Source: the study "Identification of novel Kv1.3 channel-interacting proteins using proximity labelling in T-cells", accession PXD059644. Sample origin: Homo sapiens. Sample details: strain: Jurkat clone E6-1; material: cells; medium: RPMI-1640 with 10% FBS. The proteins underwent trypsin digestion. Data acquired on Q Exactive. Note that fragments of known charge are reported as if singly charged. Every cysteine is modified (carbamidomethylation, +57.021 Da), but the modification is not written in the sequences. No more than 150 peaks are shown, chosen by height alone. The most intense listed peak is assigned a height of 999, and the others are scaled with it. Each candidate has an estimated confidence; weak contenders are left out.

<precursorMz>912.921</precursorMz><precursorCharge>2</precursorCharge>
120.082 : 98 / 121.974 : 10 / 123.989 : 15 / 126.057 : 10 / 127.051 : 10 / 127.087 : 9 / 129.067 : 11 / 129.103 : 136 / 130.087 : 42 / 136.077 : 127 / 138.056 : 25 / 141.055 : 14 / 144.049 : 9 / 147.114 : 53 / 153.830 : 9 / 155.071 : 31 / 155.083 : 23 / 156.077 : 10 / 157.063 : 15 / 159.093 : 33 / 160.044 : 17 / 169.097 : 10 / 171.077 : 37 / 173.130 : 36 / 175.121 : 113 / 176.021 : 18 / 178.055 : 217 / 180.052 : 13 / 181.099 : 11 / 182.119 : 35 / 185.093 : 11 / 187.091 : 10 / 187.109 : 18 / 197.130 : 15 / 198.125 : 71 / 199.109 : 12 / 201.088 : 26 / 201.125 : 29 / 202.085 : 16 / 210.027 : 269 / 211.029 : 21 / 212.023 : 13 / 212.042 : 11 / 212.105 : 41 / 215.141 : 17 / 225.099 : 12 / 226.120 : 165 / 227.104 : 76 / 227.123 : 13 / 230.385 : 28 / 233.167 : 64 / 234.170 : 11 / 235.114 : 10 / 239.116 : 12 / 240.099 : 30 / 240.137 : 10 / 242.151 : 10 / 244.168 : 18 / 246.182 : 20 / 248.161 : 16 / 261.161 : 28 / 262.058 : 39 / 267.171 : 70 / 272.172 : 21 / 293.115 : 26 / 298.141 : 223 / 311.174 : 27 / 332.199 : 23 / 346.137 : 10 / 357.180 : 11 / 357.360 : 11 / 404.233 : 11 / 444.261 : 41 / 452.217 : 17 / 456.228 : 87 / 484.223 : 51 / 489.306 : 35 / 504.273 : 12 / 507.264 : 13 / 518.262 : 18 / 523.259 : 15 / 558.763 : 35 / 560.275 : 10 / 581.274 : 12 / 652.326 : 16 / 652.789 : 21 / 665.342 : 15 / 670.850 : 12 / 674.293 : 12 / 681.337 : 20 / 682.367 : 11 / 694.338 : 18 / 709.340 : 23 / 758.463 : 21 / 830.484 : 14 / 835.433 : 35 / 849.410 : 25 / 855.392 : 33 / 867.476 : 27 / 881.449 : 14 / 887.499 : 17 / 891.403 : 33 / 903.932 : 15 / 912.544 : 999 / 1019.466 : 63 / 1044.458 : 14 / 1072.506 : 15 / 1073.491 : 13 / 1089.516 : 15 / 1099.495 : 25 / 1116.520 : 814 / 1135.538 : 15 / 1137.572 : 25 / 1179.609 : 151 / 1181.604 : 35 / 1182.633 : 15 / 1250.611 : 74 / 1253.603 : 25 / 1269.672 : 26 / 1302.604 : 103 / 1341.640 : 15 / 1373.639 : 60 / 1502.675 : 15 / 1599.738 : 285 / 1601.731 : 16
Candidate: PQPEAWPGASCAETPAR
Confidence: 99%
PTMs: only the fixed ones
Elemental formula: C78H117N23O26S
Monoisotopic mass: 1823.8261 Da
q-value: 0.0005
Organism: Homo sapiens
Stretches of unproven order: P1-Q2, G8-A9, S10-E13, T14-A16
Peak assignments: Imm-W = 159.093 | y1 = 175.121 | a2 = 198.125 | b2 = 226.120 | b2 13C = 227.123 | PEA internal = 298.141 | y4 = 444.261 | b4 = 452.217 | PEAW internal = 484.223 | b5 = 523.259 | y11^2+ = 558.763 | PEAWP internal = 581.274 | a6 = 681.337 | b6 = 709.340 | y16-H2O^2+ = 855.392 | y8 = 891.403 | p-H2O^2+ = 903.932 | y10 = 1019.466 | y11-NH3 = 1099.495 | y11 = 1116.520 | y12 = 1302.604 | y13 = 1373.639 | y14 = 1502.675 | y15 = 1599.738